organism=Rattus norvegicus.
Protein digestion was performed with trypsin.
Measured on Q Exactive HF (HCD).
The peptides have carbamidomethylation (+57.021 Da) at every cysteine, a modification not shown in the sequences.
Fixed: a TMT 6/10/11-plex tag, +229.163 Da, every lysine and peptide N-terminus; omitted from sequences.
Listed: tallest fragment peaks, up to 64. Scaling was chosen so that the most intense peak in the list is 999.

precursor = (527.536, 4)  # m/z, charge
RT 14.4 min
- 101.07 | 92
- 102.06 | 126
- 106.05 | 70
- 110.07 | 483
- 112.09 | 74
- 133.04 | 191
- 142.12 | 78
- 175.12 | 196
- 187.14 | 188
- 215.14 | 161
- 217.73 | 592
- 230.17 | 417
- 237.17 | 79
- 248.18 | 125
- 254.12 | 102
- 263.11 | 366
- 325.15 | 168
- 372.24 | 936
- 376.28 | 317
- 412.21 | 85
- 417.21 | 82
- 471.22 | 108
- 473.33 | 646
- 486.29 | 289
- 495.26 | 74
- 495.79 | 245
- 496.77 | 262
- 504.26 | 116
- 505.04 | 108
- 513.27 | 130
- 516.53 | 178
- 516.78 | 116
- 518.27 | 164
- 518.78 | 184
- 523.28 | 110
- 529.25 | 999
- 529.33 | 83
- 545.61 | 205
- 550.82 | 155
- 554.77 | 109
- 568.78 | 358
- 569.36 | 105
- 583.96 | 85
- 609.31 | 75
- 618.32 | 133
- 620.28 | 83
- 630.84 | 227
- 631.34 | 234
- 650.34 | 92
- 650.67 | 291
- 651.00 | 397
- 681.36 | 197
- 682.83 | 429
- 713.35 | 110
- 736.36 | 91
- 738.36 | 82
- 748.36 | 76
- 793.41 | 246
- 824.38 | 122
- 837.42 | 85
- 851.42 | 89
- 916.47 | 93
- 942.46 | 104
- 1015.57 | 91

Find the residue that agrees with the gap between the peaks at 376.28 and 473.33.
The peaks are 97.05 apart, matching proline (P) with residue mass 97.05.

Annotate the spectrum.
y1 +K 376.28
y2 +P 473.33
y2^2 237.17
y4^2 +NR 372.24
y6^2 +VE 486.29
y7^2 +E 550.82
y8^2 +C 630.84
y9^2 +T 681.36
b6^2 504.26
b7^2 +E 568.78
b8^2 +V 618.32
b9^2 +E 682.83
b11^3 +NR 545.61
b3-17 569.36
b8-18^2 609.31
parent-17^4 523.28
Imm-E 102.06
Imm-R-17 112.09
Imm-C(cam) 133.04
tag ion 230.17
y8^2 13C 631.34

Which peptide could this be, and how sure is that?
  RVTCTCEVENRPK | 99%

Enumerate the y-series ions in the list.
y1, y2, y4, y6, y7, y8 and y9.

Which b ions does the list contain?
b6, b7, b8, b9 and b11.